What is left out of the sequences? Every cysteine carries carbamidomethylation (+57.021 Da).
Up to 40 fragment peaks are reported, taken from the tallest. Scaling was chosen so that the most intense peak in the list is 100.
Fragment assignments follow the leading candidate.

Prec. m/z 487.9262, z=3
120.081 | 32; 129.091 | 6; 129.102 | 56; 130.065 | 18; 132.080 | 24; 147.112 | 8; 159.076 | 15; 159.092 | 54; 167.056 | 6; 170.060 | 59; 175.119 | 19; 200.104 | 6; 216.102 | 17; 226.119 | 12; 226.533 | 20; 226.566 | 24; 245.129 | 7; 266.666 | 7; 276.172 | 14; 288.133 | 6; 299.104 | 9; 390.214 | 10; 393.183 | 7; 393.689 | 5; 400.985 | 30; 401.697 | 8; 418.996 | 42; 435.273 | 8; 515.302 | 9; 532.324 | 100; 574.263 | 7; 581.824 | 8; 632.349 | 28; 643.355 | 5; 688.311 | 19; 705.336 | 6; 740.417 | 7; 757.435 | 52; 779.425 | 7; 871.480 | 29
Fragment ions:
175.119 → y1 +R
435.273 → y3 +FL
532.324 → y4 +P
266.666 → y4^2+
757.435 → y6 +PQ
871.480 → y7 +N
705.336 → b5
401.697 → b6^2+ +P
515.302 → y4-NH3
643.355 → y5-NH3
740.417 → y6-NH3
574.263 → b4-NH3
688.311 → b5-NH3
393.183 → b6-NH3^2+
288.133 → a2
226.119 → internal PQ
245.129 → internal PF
276.172 → internal FK
390.214 → internal FKN
120.081 → imm F
159.092 → imm W
Ranked matches:
1. WEFKNPQPFLR (low)
2. WEFKNPQPFIR (low)
Leucine and isoleucine cannot be told apart here.

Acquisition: The biological material was derived from Fomitopsis pinicola. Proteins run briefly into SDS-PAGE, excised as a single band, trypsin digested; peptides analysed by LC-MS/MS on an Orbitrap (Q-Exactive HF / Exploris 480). Enzymatic digestion was performed using trypsin. Instrument: Orbitrap Exploris 480.